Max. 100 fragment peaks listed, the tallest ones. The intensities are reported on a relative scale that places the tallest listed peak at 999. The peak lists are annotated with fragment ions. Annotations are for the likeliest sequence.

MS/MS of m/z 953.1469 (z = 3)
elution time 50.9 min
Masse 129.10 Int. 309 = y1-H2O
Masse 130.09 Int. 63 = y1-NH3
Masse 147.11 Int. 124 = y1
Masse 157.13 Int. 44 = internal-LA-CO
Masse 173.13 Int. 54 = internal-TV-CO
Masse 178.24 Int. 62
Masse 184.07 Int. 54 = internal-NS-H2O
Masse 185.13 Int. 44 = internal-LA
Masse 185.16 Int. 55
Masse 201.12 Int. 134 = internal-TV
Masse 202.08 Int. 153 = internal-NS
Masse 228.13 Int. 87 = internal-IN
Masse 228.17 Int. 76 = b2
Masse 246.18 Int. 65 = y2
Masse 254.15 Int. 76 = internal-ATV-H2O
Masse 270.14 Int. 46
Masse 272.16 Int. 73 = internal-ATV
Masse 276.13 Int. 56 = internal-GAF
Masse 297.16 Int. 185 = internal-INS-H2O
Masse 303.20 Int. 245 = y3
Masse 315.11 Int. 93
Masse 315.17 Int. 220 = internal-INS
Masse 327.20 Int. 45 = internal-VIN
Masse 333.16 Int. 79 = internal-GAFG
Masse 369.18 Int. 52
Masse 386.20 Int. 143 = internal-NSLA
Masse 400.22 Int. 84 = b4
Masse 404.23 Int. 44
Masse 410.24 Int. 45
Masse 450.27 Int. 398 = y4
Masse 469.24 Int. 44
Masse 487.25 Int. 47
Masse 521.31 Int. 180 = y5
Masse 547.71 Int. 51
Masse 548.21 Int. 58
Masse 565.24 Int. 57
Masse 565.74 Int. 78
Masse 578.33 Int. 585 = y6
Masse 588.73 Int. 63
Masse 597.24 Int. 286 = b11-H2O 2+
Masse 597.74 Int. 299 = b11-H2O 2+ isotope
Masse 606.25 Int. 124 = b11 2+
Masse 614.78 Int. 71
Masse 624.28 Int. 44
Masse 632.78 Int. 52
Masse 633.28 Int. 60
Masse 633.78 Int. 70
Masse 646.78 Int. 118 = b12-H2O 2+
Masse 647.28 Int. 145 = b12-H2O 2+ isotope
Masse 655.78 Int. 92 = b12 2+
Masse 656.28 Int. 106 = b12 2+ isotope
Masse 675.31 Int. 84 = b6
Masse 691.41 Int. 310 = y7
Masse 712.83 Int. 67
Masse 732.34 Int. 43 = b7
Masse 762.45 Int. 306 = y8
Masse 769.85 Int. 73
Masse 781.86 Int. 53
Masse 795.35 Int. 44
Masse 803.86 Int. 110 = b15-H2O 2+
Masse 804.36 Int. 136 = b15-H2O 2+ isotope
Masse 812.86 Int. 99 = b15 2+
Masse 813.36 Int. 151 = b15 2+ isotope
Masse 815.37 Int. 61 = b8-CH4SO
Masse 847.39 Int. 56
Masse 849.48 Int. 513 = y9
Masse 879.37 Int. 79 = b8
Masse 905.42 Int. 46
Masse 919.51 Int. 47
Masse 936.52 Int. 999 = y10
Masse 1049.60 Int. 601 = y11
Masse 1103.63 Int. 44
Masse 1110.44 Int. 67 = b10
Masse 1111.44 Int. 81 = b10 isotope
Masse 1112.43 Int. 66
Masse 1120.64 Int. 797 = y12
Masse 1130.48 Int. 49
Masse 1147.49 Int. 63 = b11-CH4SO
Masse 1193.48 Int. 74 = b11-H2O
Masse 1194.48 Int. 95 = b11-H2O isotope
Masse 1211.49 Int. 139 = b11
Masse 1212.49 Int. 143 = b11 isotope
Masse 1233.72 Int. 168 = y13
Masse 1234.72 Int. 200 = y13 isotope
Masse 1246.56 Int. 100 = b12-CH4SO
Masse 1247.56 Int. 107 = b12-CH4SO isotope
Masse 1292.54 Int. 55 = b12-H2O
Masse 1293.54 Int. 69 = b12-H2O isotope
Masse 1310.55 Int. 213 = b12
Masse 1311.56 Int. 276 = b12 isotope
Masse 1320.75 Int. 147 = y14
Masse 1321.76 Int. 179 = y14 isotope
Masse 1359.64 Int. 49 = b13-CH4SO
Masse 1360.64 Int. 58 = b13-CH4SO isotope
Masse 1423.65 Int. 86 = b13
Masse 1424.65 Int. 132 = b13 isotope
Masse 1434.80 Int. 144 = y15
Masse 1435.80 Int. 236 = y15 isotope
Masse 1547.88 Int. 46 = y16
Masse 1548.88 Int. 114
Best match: VKGDQM(ox)GM(ox)C(cam)ATVINSLALSSALGAFGVK (99%)
Backbone bonds with an ion: 23 of 27
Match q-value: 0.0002
From protein: Uridylate kinase (pyrH, A0A2A6EDY8)
Residues: 69-96
Measured neutral mass: 2856.419 Da

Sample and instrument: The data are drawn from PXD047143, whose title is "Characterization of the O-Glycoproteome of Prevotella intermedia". The sample originates from Prevotella intermedia ATCC 25611 = DSM 20706. Cleavage enzyme: trypsin. Tandem mass spectra were obtained on Orbitrap Fusion Lumos by means of HCD fragmentation.